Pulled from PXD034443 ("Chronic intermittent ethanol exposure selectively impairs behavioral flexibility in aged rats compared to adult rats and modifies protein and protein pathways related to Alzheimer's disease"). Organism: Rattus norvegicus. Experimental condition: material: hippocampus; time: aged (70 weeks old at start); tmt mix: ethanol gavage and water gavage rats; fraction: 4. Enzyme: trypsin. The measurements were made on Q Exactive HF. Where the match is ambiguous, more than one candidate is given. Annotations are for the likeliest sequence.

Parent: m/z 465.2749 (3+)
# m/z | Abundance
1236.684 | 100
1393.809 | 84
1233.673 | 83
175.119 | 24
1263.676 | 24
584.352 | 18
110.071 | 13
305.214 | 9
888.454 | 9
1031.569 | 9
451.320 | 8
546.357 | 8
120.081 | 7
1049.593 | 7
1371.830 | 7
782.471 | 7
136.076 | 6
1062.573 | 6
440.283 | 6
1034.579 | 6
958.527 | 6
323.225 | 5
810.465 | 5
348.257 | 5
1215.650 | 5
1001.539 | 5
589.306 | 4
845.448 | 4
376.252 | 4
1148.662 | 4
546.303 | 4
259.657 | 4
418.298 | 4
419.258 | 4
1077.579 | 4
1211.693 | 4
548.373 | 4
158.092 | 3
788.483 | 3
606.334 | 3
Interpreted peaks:
y1-NH3 158.092
y1 175.119
tag ion 305.214
a1 348.257
b1 376.252
b3 546.357
y6 584.352
a5 782.471
b5 810.465
y9-NH3 888.454
y10-NH3 1001.539
b8 1049.593
b9 1148.662
precursor 1393.809
Ranking:
- (+304.21)-ALGIEPAAVAR with a sodium ion in place of a proton (+21.982 Da); the site is not settled [90%]
Protein: Immunity-related GTPase Q (Irgq, A0ABK0M2S5)
Position in protein: 599-609
Species: Rattus norvegicus
Measured neutral mass: 1392.803 Da